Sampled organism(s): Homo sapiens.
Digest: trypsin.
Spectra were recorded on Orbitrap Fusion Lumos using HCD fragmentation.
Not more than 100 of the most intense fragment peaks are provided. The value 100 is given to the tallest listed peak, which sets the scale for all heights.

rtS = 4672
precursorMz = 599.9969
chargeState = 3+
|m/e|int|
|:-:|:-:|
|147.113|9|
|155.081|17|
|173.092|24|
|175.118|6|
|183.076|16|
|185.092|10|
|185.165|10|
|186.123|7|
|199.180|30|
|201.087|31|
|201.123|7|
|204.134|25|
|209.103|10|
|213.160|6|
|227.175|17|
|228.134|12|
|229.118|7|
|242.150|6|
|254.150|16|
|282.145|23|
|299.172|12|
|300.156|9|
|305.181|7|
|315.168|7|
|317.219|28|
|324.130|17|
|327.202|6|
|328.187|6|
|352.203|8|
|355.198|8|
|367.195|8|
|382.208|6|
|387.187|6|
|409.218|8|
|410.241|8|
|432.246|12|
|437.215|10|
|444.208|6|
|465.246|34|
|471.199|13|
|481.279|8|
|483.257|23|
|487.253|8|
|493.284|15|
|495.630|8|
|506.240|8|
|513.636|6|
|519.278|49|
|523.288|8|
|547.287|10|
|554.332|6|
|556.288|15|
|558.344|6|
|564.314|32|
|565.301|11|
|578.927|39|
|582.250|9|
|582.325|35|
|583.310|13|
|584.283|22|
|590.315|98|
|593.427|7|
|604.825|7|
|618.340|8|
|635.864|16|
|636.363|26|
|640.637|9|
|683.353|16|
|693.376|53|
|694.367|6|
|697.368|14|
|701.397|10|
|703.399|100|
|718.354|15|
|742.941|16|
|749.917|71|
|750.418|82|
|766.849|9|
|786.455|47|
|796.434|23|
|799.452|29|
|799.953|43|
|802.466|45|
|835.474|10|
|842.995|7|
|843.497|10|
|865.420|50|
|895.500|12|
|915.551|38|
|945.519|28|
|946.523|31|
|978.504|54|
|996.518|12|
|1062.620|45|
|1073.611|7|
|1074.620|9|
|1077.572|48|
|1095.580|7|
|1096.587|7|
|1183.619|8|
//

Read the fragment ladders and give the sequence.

With a charge of 3+, the precursor at m/z 599.9969 amounts to 1796.969 Da as a neutral molecule.

y ladder, starting at 19.018 for water plus a proton, read from the C-terminus:
y1 147.113: +128.095 = K
y2 204.134: +57.021 = G
y3 317.219: +113.085 = L/I
y4 432.246: +115.027 = D
y5 519.278: +87.032 = S
y6 590.315: +71.037 = A
y7 703.399: +113.084 = L/I
y8 802.466: +99.067 = V
y9 915.551: +113.085 = L/I
y10 1062.620: +147.069 = F
The last y ion falls 735.36 short of MH+, which corresponds to unidentified residues

b ions read from the N-terminal end; the starting point is a proton (1.007):
b2 201.087: +200.080 = tentatively A + E, order unknown
b3 300.156: +99.069 = V
b? 996.518: +696.362 = unidentified residues
b? 1095.580: +99.062 = V

Between the cleavages of b 300.156 and y 1062.620, by the precursor mass: 436.21 = unidentified residues

These singly charged ions give only part of the sequence: [200.080 Da]V[436.21 Da]FLVLASDLGK. L is written for L/I.

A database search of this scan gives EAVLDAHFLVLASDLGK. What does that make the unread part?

200.080 Da is EA, whose residues add up to 200.080.
436.21 Da is LDAH, whose residues add up to 436.207.
Its calculated mass is 1796.967 Da, and the precursor gives 1796.969.

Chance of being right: 99%
Identified fragments:
| m/z | ion |
|---|---|
| 703.399 | y7 |
| 590.315 | y6 |
| 750.418 | y14(2+) iso1 |
| 749.917 | y14(2+) |
| 978.504 | b9-H2O |
| 693.376 | y13(2+) |
| 865.420 | b8-H2O |
| 519.278 | y5 |
| 1077.572 | b10-H2O |
| 802.466 | y8 |
| 1062.620 | y10 |
| 799.953 | y15(2+) iso1 |
| 915.551 | y9 |
| 201.087 | b2 |
| 799.452 | y15(2+) |
| 317.219 | y3 |
| 204.134 | y2 |
| 173.092 | a2 |
| 282.145 | b3-H2O |
| 324.130 | internal DAH |
| 635.864 | y12(2+) |
| 183.076 | b2-H2O |
| 718.354 | b7-H2O |
| 471.199 | internal DAHF |
| 996.518 | b9 |
| 432.246 | y4 |
| 209.103 | internal AH |
| 437.215 | internal LDAH |
| 185.165 | internal VL-CO |
| 147.113 | y1 |
| 300.156 | b3 |
| 352.203 | y7(2+) |
| 1096.587 | b10 iso1 |
| 1095.580 | b10 |
| 201.123 | internal LD-CO |
| 229.118 | internal LD |
| 186.123 | y2-H2O |
| 213.160 | internal VL |
| 328.187 | internal VLD |
| 387.187 | internal LASD |